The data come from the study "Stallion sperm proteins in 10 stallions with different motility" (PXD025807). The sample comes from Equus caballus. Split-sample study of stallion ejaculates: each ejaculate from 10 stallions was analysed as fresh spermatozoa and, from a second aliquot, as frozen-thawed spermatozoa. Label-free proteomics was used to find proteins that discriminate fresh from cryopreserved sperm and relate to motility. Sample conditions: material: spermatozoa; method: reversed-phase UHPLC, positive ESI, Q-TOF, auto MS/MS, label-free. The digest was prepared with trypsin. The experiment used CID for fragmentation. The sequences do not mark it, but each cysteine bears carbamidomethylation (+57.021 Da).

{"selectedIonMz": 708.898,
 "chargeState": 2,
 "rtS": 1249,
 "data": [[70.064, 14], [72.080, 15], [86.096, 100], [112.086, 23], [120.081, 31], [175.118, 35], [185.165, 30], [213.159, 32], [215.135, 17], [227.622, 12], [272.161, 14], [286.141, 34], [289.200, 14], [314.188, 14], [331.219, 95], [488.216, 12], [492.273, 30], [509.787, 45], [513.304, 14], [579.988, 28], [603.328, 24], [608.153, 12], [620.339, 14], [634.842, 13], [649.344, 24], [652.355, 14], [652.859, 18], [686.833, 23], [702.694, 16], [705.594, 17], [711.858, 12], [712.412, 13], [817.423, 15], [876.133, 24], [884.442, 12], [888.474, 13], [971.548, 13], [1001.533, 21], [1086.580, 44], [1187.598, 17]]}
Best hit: LVGEIAFQLDRR
Confidence: fair, 70%
Close rivals: IVGEIAFQLDRR (speculative, 25%)
These differ only by I and L, which have the same mass.
Measured neutral mass: 1415.781 Da
Fragment matches under the best match: 72.080 immonium V, 86.096 immonium L/I, 112.086 immonium R-NH3, 120.081 immonium F, 175.118 y1, 185.165 a2, 213.159 b2, 286.141 VGE internal, 314.188 y2-NH3, 331.219 y2, 509.787 y8++, 652.355 y11++, 652.859 y11++ 13C, 817.423 y6-NH3, 888.474 y7-NH3, 971.548 b9, 1086.580 b10, 1187.598 y10-NH3